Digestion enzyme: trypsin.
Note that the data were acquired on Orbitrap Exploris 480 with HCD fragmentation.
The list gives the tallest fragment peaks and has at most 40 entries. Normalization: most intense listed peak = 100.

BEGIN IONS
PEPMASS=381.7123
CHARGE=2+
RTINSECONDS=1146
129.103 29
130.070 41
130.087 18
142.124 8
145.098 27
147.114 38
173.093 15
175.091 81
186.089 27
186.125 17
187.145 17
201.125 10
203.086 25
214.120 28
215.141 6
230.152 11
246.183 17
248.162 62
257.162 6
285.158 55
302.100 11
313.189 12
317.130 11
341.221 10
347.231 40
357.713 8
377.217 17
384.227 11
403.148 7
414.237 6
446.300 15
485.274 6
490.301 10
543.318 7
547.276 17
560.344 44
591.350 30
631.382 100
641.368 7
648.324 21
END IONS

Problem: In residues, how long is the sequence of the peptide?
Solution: Its length is 7 residues.

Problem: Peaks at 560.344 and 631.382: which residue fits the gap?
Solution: Gap of 71.038 observed, consistent with residue mass 71.037 for alanine (A).

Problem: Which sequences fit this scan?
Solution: MANVVTK (prob. 0.99)

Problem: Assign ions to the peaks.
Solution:
y1-H2O 129.103
y1-NH3 130.087
y1 147.114
a2 175.091
int. AN 186.089
int. NV-CO 186.125
int. VT 201.125
b2 203.086
int. NV 214.120
y4-NH3++ 215.141
y2-H2O 230.152
y2 248.162
int. ANV 285.158
int. NVV 313.189
b3 317.130
y3 347.231
int. ANVV 384.227
int. NVVT 414.237
y4 446.300
y5-NH3 543.318
y5 560.344
y6 631.382

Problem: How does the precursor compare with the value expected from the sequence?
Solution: Referenced to the computed m/z of 381.7126, the error is -0.7 ppm.